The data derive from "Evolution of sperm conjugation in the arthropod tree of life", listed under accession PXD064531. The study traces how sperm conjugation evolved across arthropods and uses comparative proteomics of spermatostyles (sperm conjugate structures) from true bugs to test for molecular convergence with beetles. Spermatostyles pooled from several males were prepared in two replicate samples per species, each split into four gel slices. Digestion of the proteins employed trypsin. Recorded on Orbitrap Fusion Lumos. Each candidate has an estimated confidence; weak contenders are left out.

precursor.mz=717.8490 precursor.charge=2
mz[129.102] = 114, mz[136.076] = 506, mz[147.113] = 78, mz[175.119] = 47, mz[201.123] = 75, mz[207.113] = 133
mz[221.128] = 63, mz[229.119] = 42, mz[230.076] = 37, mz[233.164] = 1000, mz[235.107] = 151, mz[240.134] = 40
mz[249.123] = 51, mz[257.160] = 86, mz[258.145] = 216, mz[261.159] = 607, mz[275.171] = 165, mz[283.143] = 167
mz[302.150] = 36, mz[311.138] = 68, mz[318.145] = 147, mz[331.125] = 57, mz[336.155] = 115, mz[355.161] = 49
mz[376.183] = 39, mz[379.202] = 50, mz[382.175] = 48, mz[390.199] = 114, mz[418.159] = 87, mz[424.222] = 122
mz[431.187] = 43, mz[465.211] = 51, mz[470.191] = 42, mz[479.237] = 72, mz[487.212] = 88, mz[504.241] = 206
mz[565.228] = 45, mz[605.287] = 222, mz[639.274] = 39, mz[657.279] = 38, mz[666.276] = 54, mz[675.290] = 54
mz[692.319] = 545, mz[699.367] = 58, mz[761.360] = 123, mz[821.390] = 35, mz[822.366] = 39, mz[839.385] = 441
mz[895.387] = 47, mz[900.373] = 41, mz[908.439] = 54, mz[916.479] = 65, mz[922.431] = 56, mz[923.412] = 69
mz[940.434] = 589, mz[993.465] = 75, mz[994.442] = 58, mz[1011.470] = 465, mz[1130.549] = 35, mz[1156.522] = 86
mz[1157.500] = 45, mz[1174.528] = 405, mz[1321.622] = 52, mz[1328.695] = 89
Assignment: LFYATFSTNDQK
Certainty: very strong, 99%
Close rivals: -
Modifications: none | Molecular formula: C66H95N15O21 | Precursor error: +0.5 ppm | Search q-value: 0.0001 | Protein match: Probable enoyl-CoA hydratase, mitochondrial (g.32777, A0A1B6FIZ5)
Ions assigned:
233.164: a2+
261.159: b2+
940.434: y8+
692.319: y6+
136.076: Imm-Y
1011.470: y9+
839.385: y7+
1174.528: y10+
605.287: y5+
258.145: y2-NH3+
504.241: y4+
283.143: int FY-CO
275.171: y2+
235.107: int YA
318.145: int YAT-H2O
207.113: int YA-CO
424.222: b3+
336.155: int YAT
129.102: y1-H2O+
390.199: y3+
487.212: y4-NH3+
418.159: int STND
1156.522: y10-H2O+
257.160: y2-H2O+
147.113: y1+
993.465: y9-H2O+
923.412: y8-NH3+
311.138: int FY
221.128: int TF-CO
994.442: y9-NH3+
331.125: int TND
922.431: y8-H2O+
675.290: y6-NH3+
249.123: int TF
382.175: int FYA
1157.500: y10-NH3+
822.366: y7-NH3+
230.076: int ND